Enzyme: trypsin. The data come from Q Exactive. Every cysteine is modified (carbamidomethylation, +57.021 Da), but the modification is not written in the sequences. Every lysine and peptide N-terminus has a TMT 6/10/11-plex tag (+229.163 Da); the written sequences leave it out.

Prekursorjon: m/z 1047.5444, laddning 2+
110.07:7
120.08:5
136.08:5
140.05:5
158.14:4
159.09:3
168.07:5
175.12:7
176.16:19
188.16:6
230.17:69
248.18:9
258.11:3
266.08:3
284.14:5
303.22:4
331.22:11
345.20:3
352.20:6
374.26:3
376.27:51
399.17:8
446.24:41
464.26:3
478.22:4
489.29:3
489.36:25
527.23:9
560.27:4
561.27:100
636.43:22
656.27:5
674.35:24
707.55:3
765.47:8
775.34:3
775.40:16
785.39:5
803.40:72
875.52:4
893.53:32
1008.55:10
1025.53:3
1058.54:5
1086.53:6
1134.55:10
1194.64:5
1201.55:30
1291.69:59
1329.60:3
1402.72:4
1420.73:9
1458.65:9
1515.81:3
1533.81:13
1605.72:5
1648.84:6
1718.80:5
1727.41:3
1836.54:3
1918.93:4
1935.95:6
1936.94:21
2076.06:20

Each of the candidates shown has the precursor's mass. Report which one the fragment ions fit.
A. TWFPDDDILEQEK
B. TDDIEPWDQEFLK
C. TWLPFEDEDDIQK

Candidate B, TDDIEPWDQEFLK.

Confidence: very strong
Matched peaks: imm(F) 120.08 | imm(W) 159.09 | whole tag 230.17 | int QE 258.11 | int PW 284.14 | a1 303.22 | b1 331.22 | y1 376.27 | int PWD 399.17 | b2 446.24 | y2 489.36 | int PWDQ 527.23 | b3 561.27 | y3 636.43 | int PWDQE 656.27 | b4 674.35 | y4 765.47 | a5 775.40 | b5-H2O 785.39 | b5 803.40 | y5-H2O 875.52 | y5 893.53 | y6 1008.55 | a7 1058.54 | b7 1086.53 | y7 1194.64 | b8 1201.55 | y8 1291.69 | y9-H2O 1402.72 | y9 1420.73 | b10 1458.65 | y10-H2O 1515.81 | y10 1533.81 | b11 1605.72 | y11 1648.84 | b12 1718.80